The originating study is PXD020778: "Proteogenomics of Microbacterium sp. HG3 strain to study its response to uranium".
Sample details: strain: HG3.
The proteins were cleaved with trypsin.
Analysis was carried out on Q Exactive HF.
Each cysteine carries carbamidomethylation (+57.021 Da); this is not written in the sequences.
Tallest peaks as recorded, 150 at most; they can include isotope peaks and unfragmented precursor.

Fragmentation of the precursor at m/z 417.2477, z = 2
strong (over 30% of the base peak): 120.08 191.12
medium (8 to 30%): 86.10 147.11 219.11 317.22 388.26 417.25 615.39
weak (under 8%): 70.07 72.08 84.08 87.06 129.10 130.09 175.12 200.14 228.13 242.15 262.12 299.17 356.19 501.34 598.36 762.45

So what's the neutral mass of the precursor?
The neutral mass is 832.481 Da, from (m/z − 1.00728) × 2.

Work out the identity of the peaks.
147.11  y1 +K
317.22  y3 +GL
388.26  y4 +A
501.34  y5 +L
615.39  y6 +N
762.45  y7 +F
219.11  b2 +AF
129.10  y1-H2O
130.09  y1-NH3
598.36  y6-NH3
191.12  a2
417.25  prec²⁺
200.14  internal NL-CO
228.13  internal NL
242.15  internal LAG
262.12  internal FN
299.17  internal NLA
356.19  internal NLAG
84.08  K-NH3 immonium
86.10  L/I immonium
87.06  N immonium
120.08  F immonium

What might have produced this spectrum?
AFNLAGLK
Chance of being right: 99%
Other possibilities: none